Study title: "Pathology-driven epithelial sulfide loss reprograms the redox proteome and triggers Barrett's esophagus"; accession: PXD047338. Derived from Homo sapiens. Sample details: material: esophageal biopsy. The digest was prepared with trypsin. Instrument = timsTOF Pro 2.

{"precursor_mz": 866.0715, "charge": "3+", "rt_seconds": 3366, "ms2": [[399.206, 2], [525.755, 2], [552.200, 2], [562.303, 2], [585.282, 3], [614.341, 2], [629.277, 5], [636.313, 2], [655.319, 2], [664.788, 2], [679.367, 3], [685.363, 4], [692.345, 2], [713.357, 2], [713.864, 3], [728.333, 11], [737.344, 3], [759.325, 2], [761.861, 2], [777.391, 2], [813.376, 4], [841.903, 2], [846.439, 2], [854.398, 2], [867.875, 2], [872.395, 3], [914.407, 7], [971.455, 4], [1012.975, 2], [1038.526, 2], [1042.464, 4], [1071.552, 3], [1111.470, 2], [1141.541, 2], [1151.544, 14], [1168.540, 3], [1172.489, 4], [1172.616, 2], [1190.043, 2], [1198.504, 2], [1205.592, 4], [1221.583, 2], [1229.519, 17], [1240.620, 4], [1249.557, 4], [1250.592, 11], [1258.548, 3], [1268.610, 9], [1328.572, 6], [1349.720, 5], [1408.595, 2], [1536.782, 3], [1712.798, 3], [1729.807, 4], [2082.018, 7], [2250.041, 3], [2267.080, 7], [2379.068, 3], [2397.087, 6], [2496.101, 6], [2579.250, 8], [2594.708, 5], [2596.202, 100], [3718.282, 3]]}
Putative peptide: VTEGQGDRQPTVVGEEWVDDHSR
Est. probability: 99%
Modified residues: none
Molecular formula: C108H166N34O41
Precursor error: -0.9 ppm
Explained intensity: 63%
Cleavages seen: 11 of 22
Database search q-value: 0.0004
Species: Homo sapiens
Precursor neutral mass: 2595.193 Da
Fragment matches:
- y(3), 399.206
- b(10)-H2O^2+, 525.755
- b(11)^2+, 585.282
- y(11)^2+, 664.788
- y(6), 728.333
- b(15)^2+, 777.391
- y(14)^2+, 813.376
- b(16)^2+, 841.903
- y(7), 914.407
- b(9), 971.455
- y(17)^2+, 1012.975
- b(11)-H2O, 1151.544
- y(9), 1172.489
- y(21)-NH3^2+, 1190.043
- y(10), 1229.519
- a(12), 1240.620
- b(12)-H2O, 1250.592
- b(12), 1268.610
- y(11), 1328.572
- y(20)-NH3, 2250.041
- y(20), 2267.080
- y(21)-NH3, 2379.068
- precursor, 2596.202